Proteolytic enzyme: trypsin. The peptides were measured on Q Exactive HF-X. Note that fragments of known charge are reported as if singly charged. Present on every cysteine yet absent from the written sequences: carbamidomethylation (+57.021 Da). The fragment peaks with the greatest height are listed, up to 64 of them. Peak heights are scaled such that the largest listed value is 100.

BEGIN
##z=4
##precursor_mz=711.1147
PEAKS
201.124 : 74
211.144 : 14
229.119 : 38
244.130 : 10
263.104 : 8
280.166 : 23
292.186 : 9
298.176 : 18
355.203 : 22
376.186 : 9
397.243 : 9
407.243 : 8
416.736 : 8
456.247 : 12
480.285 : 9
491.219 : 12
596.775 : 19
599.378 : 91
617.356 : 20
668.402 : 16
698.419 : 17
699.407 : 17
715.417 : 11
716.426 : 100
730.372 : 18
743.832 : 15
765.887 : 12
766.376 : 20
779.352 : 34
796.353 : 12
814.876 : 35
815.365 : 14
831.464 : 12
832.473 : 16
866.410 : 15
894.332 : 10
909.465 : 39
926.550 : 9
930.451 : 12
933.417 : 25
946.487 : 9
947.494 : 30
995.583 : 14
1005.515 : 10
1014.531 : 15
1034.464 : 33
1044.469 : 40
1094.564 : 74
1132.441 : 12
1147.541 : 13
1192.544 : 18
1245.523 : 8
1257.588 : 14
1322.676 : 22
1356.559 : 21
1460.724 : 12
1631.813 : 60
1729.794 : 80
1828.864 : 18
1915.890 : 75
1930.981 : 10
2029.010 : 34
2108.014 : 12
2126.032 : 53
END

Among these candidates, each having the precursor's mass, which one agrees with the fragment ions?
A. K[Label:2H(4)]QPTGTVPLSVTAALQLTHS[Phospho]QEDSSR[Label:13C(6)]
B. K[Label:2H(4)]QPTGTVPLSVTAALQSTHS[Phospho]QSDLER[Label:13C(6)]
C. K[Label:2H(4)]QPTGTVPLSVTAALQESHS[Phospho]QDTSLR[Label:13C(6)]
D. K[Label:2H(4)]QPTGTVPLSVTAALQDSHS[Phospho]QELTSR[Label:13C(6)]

(A)
Matched b and y ions stand at 14 for A, 12 for B, 12 for C and 12 for D.

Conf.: very likely
Runners-up: K[Label:2H(4)]QPTGTVPLSVTAALQLTHSQEDS[Phospho]SR[Label:13C(6)] (long shot)
Ion assignments (first sequence):
201.124	TV internal
211.144	PL internal
244.130	TAA internal
280.166	TVP-H2O internal
298.176	TVP internal
355.203	y3
397.243	VPLS internal
407.243	b8++
456.247	PTGTV internal
617.356	b6
698.419	b7-H2O
699.407	b7-NH3
716.426	b7
730.372	y13-H3PO4++
743.832	y12++
765.887	y14-H3PO4++
779.352	y13++
796.353	y7-H3PO4
814.876	y14++
894.332	y7
909.465	y17-H3PO4++
933.417	y8-H3PO4
995.583	b10-H2O
1014.531	y19-H3PO4++
1034.464	y9-H3PO4
1132.441	y9
1147.541	y10-H3PO4
1245.523	y10
1356.559	y11-NH3
1631.813	y15-H3PO4
1729.794	y15
1828.864	y16
1915.890	y17
1930.981	y18-H3PO4
2108.014	y19-H2O
2126.032	y19